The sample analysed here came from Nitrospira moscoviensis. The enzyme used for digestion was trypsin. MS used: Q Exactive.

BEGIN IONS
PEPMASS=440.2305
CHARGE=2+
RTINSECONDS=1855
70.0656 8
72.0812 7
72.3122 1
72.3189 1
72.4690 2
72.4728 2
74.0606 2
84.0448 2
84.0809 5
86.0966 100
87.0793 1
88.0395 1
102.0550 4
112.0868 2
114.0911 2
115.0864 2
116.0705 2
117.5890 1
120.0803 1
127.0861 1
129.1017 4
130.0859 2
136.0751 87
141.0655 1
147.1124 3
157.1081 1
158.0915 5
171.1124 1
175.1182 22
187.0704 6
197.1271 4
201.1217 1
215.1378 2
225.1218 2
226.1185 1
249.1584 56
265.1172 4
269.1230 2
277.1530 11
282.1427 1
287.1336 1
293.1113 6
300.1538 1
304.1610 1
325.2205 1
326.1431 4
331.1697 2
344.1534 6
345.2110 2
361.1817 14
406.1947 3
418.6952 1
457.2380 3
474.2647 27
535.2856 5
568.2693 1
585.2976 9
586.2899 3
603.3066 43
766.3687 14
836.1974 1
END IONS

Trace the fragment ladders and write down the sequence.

From precursor m/z 440.2305 and charge 2+, the neutral mass comes to 878.446 Da.

y series (read from the C-terminus; start 19.018, water plus a proton):
y1 175.1182: +156.1004 = R
y2 304.1610: +129.0428 = E
y3 361.1817: +57.0207 = G
y4 474.2647: +113.0830 = L/I
y5 603.3066: +129.0419 = E
y6 766.3687: +163.0621 = Y
The gap from the last y ion to the whole peptide (MH+) is 113.09, which corresponds to L/I

b ions: N-terminus first, starting mass one proton (1.007):
b2 277.1530: +276.1457 = perhaps L/I + Y (order unknown)
b3 406.1947: +129.0417 = E

The spectrum is assigned to LYEIGER, calculated mass 878.450 Da. Caveat: nothing in these steps tells L from I.

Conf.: 0.99
What each peak is: 84.0448: immonium E-18; 86.0966: immonium L/I; 102.0550: immonium E; 112.0868: immonium R-17; 136.0751: immonium Y; 157.1081: y1-18; 158.0915: y1-17; 171.1124: IG internal; 175.1182: y1; 187.0704: GE internal; 249.1584: a2; 265.1172: YE-28 internal; 277.1530: b2; 282.1427: EIG-18 internal; 287.1336: y2-17; 293.1113: YE internal; 300.1538: EIG internal; 304.1610: y2; 344.1534: y3-17; 361.1817: y3; 406.1947: b3; 457.2380: y4-17; 474.2647: y4; 585.2976: y5-18; 603.3066: y5; 766.3687: y6